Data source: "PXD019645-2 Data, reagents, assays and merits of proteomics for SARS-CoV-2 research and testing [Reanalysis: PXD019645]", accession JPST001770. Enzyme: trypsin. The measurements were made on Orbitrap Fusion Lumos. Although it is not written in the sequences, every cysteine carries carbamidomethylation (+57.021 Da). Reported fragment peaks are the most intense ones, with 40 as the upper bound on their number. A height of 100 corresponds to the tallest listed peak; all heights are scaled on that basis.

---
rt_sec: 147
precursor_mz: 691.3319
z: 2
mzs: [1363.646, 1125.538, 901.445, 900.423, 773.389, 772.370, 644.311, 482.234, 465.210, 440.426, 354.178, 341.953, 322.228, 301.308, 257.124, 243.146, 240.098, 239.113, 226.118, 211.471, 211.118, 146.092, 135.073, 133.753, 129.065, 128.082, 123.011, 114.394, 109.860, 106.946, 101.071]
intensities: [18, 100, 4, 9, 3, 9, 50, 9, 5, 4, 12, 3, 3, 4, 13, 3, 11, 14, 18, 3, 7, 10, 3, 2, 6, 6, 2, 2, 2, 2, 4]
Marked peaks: a1 101.07; int(QP) 226.12; b2-H2O 239.11; b2-NH3 240.10; b2 257.12; b3 354.18; b4-NH3 465.21; b4 482.23; y6 644.31; y7 772.37; y8 900.42; y10 1125.54
Best candidate: QQPQQQPSGNNR (highly likely)
PTMs: none; Elemental formula: C54H88N22O21; Calculated monoisotopic mass: 1380.6494 Da; Backbone bonds with an ion: 5 of 11; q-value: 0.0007; Order not fixed by the main ion series: P7-R12